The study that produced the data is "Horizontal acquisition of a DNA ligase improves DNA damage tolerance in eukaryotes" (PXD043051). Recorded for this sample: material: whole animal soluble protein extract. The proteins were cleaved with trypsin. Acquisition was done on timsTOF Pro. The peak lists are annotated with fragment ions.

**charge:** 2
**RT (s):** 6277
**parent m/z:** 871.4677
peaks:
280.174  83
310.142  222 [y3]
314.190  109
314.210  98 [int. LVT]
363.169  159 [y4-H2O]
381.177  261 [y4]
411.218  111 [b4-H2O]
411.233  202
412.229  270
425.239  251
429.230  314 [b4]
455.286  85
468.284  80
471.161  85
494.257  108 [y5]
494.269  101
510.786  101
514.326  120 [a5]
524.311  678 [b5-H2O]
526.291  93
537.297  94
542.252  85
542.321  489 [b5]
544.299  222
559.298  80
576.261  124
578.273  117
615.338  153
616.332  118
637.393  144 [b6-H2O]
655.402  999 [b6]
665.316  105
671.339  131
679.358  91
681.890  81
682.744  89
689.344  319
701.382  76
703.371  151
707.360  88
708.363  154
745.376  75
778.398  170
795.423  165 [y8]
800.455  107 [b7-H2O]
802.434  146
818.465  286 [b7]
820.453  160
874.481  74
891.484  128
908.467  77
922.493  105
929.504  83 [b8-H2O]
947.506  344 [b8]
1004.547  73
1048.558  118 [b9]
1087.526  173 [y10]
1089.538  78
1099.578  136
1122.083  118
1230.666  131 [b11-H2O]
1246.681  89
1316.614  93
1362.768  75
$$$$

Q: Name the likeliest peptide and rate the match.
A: DLVTLLYETSLLASGF
Certainty: confident, 99%
Alternative assignments: none in contention

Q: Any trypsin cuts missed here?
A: No site was missed.

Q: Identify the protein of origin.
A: Hsp82 (B3G402), residues 655 to 670 (shared; other genes: 12).